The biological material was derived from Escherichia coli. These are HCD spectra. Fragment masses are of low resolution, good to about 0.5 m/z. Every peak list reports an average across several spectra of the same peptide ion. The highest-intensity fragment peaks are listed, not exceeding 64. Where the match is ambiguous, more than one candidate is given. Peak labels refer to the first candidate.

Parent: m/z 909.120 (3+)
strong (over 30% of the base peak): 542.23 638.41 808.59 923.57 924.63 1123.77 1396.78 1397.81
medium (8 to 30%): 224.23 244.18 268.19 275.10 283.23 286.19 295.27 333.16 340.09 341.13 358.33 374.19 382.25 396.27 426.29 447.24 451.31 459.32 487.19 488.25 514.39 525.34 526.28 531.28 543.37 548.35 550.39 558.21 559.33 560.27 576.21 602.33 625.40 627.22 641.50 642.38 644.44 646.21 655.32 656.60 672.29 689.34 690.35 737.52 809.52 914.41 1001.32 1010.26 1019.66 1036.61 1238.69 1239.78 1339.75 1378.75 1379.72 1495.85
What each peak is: 244.18 b2+; 340.09 b3-H2O+; 341.13 b3-NH3+; 487.19 b4-H2O+; 558.21 b5-H2O+; 559.33 b5-NH3+; 576.21 b5+; 638.41 y6+; 672.29 b6-NH3+; 689.34 b6+; 690.35 b6+ iso1; 737.52 y7+; 808.59 y8+; 809.52 y8+ iso1; 923.57 y9+; 924.63 y9+ iso1; 1036.61 y10+; 1123.77 y11+; 1238.69 y12+; 1239.78 y12+ iso1; 1339.75 y13+; 1378.75 y14-H2O+; 1379.72 y14-H2O+ iso1; 1396.78 y14+; 1397.81 y14+ iso1; 1495.85 y15+
Hits: {"ENNFALPAVNC[Carbamidomethyl]VGTDSIN[Deamidated]AVL[Label:13C(6)]ETAAK": "almost certain, 99%"}
PTMs: carbamidomethylation on C11, deamidation on N18 and a heavy SILAC label on L21; Monoisotopic mass: 2724.3372 Da; Cleavages seen: 13 of 25; Stretches of unproven order: E1-N2, N3-A5, P7-C11, L21-K26